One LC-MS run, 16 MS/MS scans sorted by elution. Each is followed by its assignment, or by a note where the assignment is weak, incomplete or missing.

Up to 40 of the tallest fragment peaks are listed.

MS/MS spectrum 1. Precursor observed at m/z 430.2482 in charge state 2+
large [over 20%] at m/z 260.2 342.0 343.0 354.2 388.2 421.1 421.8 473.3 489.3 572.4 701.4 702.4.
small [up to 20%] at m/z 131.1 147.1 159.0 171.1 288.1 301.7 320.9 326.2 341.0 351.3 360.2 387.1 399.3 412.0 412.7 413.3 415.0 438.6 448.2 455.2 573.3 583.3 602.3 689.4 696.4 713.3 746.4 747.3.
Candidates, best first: {"SAEVLNVK": "99%"}
Fragment matches:
- 147.1: y1
- 360.2: y3
- 473.3: y4
- 572.4: y5
- 701.4: y6
- 351.3: y6²⁺
- 159.0: b2
- 288.1: b3
- 387.1: b4
- 713.3: b7
- 696.4: b7-NH3
- 131.1: a2
- 260.2: a3
- 421.1: prec-H2O²⁺
- 573.3: y5+i
- 702.4: y6+i

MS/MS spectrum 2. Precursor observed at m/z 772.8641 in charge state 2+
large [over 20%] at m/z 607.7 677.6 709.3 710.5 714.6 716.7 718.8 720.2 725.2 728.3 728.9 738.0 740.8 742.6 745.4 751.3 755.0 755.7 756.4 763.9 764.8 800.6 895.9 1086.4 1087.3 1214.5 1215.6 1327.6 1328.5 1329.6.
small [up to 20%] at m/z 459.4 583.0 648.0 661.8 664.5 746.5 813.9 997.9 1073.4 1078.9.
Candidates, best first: {"LEEEEDRGQQLQA": "99%"}
Fragment matches:
- 459.4: y4
- 800.6: y7
- 745.4: b6
- 1086.4: b9
- 1214.5: b10
- 607.7: b10²⁺
- 1327.6: b11
- 664.5: b11²⁺
- 763.9: prec-H2O²⁺
- 1087.3: b9+i
- 1328.5: b11+i

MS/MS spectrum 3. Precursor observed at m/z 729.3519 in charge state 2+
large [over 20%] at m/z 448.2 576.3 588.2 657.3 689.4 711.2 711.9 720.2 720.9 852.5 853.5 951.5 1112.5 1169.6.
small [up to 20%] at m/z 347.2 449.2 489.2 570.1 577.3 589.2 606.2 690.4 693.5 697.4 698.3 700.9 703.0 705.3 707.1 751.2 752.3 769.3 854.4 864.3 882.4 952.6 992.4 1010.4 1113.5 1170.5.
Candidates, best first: unknown

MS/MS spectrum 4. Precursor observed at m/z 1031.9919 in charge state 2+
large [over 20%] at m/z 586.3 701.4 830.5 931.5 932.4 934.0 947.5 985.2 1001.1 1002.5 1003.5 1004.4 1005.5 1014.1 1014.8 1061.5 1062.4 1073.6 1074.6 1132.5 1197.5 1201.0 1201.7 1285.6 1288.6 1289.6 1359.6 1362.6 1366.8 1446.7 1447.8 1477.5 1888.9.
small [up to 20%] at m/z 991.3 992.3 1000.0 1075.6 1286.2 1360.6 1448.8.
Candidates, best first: none found

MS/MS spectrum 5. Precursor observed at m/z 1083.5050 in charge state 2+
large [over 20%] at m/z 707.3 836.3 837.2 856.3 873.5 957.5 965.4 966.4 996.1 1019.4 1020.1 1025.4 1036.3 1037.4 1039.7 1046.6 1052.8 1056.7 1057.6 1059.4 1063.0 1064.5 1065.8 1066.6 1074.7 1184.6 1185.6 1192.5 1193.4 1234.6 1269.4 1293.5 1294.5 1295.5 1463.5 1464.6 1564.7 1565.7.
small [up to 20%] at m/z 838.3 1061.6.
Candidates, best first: {"QLSSSVTGLTNIEEEN[Deamidated]C[Carbamidomethyl]QR": "55%", "QLSSSVTGLTNIEEENC[Carbamidomethyl]Q[Deamidated]R": "30%"}
The fragments leave the site open.
Fragment matches for the leading candidate:
- 707.3: y5
- 836.3: y6
- 965.4: y7
- 1192.5: y9
- 1293.5: y10
- 1463.5: y12
- 1564.7: y13
- 1019.4: y18²⁺
- 873.5: b9
- 856.3: b9-NH3
- 957.5: b10-NH3
- 1184.6: b12-NH3
- 1074.7: prec-H2O²⁺
- 966.4: y7+i
- 1185.6: b12-NH3+i
- 1193.4: y9+i
- 1565.7: y13+i

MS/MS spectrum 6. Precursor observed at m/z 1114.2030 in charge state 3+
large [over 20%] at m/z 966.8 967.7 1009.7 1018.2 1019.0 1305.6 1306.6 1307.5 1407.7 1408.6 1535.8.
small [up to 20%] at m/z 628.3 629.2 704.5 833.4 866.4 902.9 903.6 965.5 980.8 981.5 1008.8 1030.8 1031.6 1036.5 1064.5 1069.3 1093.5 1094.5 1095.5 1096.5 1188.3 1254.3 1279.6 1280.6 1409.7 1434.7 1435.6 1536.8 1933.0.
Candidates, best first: {"SSQELLDC[Carbamidomethyl]SMQQ[Deamidated]KQSLEMQLELSSLRDR": "15%", "SSQELLDC[Carbamidomethyl]SMQQKQSLEMQ[Deamidated]LELSSLRDR": "15%", "SSQELLDC[Carbamidomethyl]SMQQKQ[Deamidated]SLEMQLELSSLRDR": "10%", "SSQELLDC[Carbamidomethyl]SMQ[Deamidated]QKQSLEMQLELSSLRDR": "5%"}
The fragments leave the site open.
Fragment matches for the leading candidate:
- 902.9: y15²⁺
- 1933.0: y16
- 966.8: y16²⁺
- 1031.6: y17²⁺
- 1095.5: y18²⁺
- 1279.6: b11
- 1018.2: b26³⁺
- 628.3: y5-H2O
- 1280.6: b11+i

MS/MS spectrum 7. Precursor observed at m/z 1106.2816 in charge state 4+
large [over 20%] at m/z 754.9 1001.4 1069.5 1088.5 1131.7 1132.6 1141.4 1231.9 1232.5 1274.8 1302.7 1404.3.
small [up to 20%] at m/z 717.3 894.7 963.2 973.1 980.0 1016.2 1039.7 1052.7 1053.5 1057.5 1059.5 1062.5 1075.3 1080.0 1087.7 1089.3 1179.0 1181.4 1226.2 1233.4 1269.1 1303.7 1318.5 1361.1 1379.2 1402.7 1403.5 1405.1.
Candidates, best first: {"VIEEEQC[Carbamidomethyl]LSGTENQSLDQVPLQHPSEQIQAIKEEEEEK as its M+1 isotope": "90%"}
Fragment matches:
- 1232.5: y10
- 1131.7: y19²⁺
- 754.9: y19³⁺
- 1181.4: y20²⁺
- 1302.7: y22²⁺
- 1402.7: y24²⁺
- 1141.4: y30³⁺
- 1274.8: y33³⁺
- 1001.4: b8
- 1088.5: b9
- 1318.5: b23²⁺
- 1089.3: b9+i
- 1233.4: y10+i

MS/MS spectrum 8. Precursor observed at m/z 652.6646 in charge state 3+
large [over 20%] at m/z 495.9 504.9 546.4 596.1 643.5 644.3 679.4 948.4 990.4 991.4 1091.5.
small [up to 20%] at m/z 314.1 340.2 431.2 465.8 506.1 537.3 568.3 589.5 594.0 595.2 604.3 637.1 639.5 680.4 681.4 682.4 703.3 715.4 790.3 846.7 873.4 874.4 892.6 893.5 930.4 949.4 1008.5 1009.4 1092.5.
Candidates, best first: {"TYITDPVSAPC[Carbamidomethyl]APPLQ[Deamidated]PK": "30%"}
Fragment matches:
- 1008.5: y9
- 504.9: y9²⁺
- 846.7: y16²⁺
- 790.3: b7
- 948.4: b9
- 930.4: b9-H2O
- 465.8: b9-H2O²⁺
- 949.4: b9+i
- 1009.4: y9+i

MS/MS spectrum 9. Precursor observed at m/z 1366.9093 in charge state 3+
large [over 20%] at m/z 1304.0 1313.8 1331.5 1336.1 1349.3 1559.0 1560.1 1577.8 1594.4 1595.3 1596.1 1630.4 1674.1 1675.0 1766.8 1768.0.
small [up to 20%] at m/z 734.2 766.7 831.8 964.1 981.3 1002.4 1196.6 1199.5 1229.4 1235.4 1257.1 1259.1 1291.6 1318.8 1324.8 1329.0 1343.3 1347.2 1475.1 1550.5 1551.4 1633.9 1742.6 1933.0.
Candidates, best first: {"SM[Oxidation]MEAGESAAPASILEDDN[Deamidated]EEEIESADQEEEAHPEYK as its M+1 isotope": "60%", "SMM[Oxidation]EAGESAAPASILEDDNEEEIESADQEEEAHPEYK as its M+2 isotope": "10%", "SM[Oxidation]MEAGESAAPASILEDDNEEEIESADQEEEAHPEYK as its M+2 isotope": "10%", "SM[Oxidation]MEAGESAAPASILEDDNEEEIESADQ[Deamidated]EEEAHPEYK as its M+1 isotope": "5%"}
Fragment matches for the leading candidate:
- 1002.4: y8
- 1196.6: y20²⁺
- 1318.8: y22²⁺
- 1559.0: y27²⁺
- 1630.4: y29²⁺
- 1674.1: y30²⁺
- 1766.8: y32²⁺
- 981.3: b10
- 734.2: b7-H2O
- 1331.5: b14-H2O
- 1475.1: y25²⁺ or b28-H2O²⁺

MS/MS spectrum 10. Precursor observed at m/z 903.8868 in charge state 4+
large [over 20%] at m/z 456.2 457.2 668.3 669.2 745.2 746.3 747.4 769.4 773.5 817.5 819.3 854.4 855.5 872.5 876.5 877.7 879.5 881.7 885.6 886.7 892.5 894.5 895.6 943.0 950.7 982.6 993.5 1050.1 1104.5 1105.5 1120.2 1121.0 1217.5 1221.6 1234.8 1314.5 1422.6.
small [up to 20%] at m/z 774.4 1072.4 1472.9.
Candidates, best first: {"REAPYGAPPFDM[Oxidation]PDFEDDGGPYGESETPDPPSR as its M+1 isotope": "35%", "REAPYGAP[Oxidation]PFDMPDFEDDGGPYGESETPDPPSR as its M+1 isotope": "10%", "REAPYGAPP[Oxidation]FDMPDFEDDGGPYGESETPDPPSR as its M+1 isotope": "10%"}
The fragments leave the site open.
Fragment matches for the leading candidate:
- 456.2: y4
- 668.3: y6
- 769.4: y7
- 773.5: y15²⁺
- 745.2: b7
- 854.4: b15²⁺
- 1314.5: b24²⁺
- 1472.9: b27²⁺
- 879.5: y17-H2O²⁺
- 457.2: y4+i
- 669.2: y6+i
- 746.3: b7+i

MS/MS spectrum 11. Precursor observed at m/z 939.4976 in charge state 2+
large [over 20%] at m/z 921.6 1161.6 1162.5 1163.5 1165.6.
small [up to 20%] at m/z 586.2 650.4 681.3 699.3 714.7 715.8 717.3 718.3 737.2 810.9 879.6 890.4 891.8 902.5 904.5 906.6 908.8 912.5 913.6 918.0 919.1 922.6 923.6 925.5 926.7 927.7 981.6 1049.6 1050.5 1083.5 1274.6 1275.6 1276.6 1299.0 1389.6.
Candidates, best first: {"SGITSSALPADYLVEINK": "90%"}
Fragment matches:
- 1161.6: y10
- 1274.6: y11
- 810.9: y15²⁺
- 717.3: b8
- 586.2: b7-H2O
- 699.3: b8-H2O
- 718.3: b8+i
- 1162.5: y10+i
- 1275.6: y11+i

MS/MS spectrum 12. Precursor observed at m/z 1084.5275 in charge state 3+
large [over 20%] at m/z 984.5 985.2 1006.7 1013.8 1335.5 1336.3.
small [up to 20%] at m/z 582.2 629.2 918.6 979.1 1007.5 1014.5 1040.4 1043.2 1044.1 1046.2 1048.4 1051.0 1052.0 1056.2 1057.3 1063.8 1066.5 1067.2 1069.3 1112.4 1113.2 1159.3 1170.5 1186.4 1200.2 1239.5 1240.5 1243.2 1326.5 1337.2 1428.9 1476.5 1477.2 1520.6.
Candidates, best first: {"DPSPGQPSNFIVPFQEQAWQRPDGQPATR as its M+1 isotope": "80%"}
Fragment matches:
- 629.2: y6
- 1006.7: y17²⁺
- 1056.2: y18²⁺
- 1243.2: y21²⁺
- 1335.5: y23²⁺
- 1476.5: y26²⁺
- 984.5: y26³⁺
- 1013.8: y27³⁺
- 1046.2: y28³⁺
- 582.2: b6
- 1239.5: b12
- 1240.5: b12+i

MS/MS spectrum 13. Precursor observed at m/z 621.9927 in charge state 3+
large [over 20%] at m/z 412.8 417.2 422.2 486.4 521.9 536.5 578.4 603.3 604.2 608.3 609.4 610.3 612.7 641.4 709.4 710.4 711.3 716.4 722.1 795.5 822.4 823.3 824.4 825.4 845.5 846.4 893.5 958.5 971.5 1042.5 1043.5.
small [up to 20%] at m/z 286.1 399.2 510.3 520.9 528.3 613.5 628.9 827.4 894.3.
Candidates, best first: {"PNSAQGGVLFAITDAFQK": "99%"}
Fragment matches:
- 422.2: y3
- 608.3: y5
- 709.4: y6
- 822.4: y7
- 893.5: y8
- 520.9: y9²⁺
- 827.4: y16²⁺
- 711.3: b8
- 412.8: b9²⁺
- 971.5: b10
- 486.4: b10²⁺
- 1042.5: b11
- 521.9: b11²⁺
- 578.4: b12²⁺
- 628.9: b13²⁺
- 722.1: b15²⁺
- 795.5: b16²⁺
- 609.4: y5+i
- 710.4: y6+i
- 1043.5: b11+i

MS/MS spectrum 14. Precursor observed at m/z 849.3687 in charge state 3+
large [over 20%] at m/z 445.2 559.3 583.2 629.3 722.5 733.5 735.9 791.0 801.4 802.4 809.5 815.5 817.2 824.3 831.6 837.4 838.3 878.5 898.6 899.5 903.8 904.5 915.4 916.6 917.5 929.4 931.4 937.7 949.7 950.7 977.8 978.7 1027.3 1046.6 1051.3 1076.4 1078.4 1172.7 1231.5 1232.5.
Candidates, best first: {"ADGPDM[Oxidation]QSLFTQYFQSMTDYGK": "60%"}
Fragment matches:
- 583.2: y5
- 801.4: y7
- 929.4: y8
- 1076.4: y9
- 931.4: b9
- 1078.4: b10
- 735.9: b13²⁺
- 809.5: b14²⁺
- 802.4: y7+i

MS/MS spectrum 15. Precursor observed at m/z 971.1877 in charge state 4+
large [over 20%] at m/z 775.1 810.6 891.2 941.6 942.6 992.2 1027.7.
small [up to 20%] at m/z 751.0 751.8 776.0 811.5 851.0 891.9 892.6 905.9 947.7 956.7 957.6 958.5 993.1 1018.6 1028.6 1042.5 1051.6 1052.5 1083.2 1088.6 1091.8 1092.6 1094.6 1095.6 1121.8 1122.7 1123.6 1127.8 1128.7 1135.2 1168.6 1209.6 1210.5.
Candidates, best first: unassigned

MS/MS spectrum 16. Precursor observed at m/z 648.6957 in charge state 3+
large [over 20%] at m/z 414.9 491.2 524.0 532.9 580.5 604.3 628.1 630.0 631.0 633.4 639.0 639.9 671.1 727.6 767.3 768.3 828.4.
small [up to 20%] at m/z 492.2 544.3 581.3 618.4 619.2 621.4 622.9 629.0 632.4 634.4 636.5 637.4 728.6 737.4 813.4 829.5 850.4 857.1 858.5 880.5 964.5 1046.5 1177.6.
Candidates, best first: {"LPAGLPTSLLTLYLDNN[Deamidated]K": "45%", "LPAGLPTSLLTLYLDN[Deamidated]NK": "40%"}
The fragments leave the site open.
Fragment matches for the leading candidate:
- 491.2: y4
- 604.3: y5
- 767.3: y6
- 880.5: y7
- 737.4: b8
- 850.4: b9
- 532.9: b11²⁺
- 1177.6: b12
- 671.1: b13²⁺
- 727.6: b14²⁺
- 964.5: y8-NH3
- 639.0: y11-H2O²⁺
- 858.5: y16-H2O²⁺
- 632.4: b7-H2O
- 524.0: b11-H2O²⁺
- 580.5: b12-H2O²⁺
- 492.2: y4+i
- 768.3: y6+i

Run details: Sample: Mus musculus. Aortic arches bead-homogenized, digested with the iST kit (30 µg protein); label-free nanoLC-MS/MS on C18 (90 min gradient) with an Orbitrap Fusion Lumos, top-speed CID and ion-trap MS/MS. Sample conditions: material: aortic arch; genotype: Ldlr knockout; medium: high-fat diet; time: 15 weeks of treatment; treatment: control antisense oligonucleotide (ASO-CT). The digesting enzyme was trypsin. MS/MS on Orbitrap Fusion Lumos, fragmentation by CID. The fragment scans are low resolution (about ±0.5 m/z).